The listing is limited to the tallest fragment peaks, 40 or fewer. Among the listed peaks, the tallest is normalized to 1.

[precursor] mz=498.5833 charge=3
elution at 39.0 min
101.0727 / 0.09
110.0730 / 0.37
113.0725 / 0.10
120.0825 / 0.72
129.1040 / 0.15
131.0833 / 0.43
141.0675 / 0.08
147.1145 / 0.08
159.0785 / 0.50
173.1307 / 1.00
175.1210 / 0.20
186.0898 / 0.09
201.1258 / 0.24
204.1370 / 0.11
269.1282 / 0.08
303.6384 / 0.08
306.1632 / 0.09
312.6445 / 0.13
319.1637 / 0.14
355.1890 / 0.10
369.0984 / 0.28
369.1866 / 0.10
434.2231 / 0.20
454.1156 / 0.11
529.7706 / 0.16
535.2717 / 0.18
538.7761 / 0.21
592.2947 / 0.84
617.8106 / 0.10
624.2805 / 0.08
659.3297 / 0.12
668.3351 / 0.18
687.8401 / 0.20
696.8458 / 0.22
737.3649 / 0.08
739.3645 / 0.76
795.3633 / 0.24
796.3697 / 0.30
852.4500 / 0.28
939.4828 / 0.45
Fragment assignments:
y1: 175.1210
y2: 306.1632
y3: 434.2231
y4: 535.2717
y5: 592.2947
y6: 739.3645
y7: 852.4500
y8: 939.4828
y9^2: 538.7761
y11^2: 617.8106
y12^2: 668.3351
y13^2: 696.8458
b2: 159.0785
y9-H2O^2: 529.7706
y12-H2O^2: 659.3297
y13-H2O^2: 687.8401
b2-H2O: 141.0675
b6-H2O^2: 269.1282
b7-H2O: 624.2805
b7-H2O^2: 312.6445
b8-H2O: 737.3649
b8-H2O^2: 369.1866
a2: 131.0833
int SL-CO: 173.1307
int SL: 201.1258
imm Q: 101.0727
imm H: 110.0730
imm F: 120.0825
ID: TGTGTHSLFGTQMR - 99%
Mods: none; Monoisotopic mass: 1492.7093 Da; Precursor error: +12.6 ppm; Backbone bonds with an ion: 12 of 13

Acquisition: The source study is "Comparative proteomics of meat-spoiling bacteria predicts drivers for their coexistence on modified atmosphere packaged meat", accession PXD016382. Recorded for this sample: material: bacterial cells; medium: meat simulation medium; time: exponential growth phase. Proteins were cut into peptides with trypsin. Instrument: Q Exactive HF-X, HCD.